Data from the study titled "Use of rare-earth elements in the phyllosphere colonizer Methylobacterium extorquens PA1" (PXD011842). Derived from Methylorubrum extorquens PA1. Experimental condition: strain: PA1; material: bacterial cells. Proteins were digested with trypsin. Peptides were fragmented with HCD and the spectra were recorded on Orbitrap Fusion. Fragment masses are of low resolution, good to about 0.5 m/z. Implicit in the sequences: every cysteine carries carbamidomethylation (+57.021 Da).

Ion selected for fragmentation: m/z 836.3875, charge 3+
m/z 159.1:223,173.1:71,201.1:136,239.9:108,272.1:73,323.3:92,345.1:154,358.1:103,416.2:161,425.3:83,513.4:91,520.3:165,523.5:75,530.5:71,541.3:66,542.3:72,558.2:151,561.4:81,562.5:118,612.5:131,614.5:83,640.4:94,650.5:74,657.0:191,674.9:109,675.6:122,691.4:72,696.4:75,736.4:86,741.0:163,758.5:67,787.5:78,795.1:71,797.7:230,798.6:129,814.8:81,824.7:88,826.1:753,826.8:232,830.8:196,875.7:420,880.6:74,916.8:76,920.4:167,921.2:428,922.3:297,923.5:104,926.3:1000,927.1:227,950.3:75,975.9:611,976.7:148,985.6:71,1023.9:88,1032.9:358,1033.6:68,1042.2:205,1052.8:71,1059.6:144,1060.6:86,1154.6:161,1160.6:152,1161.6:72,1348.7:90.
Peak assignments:
159.1 → imm(W)
173.1 → a2
201.1 → b2
272.1 → y2
416.2 → a4
520.3 → y4
541.3 → b5-NH3
558.2 → b5
640.4 → b6-NH3
736.4 → y6
758.5 → b7
797.7 → y15(2+) or y23-H2O(3+)
826.1 → y16(2+)
830.8 → p-H2O(3+)
875.7 → y17(2+)
916.8 → y18-H2O(2+)
926.3 → y18(2+)
975.9 → y19(2+)
985.6 → b20-H2O(2+)
1032.9 → y20(2+)
1059.6 → y9
1060.6 → y9 M+1
1160.6 → y10
1161.6 → y10 M+1
1348.7 → y12
Sequence: VTGWNVTVGGGMGMTHGETDTFPR
Confidence: 0.99
PTMs: none
Monoisotopic mass: 2506.1369 Da
Precursor error: +1.5 ppm
Intensity explained: 53%
Cleavages seen: 12 of 23
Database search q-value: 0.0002
From protein: Sulfite reductase [NADPH] hemoprotein beta-component (cysI, A9W4X6)
Taxon: Methylorubrum extorquens
Observed mass: 2506.141 Da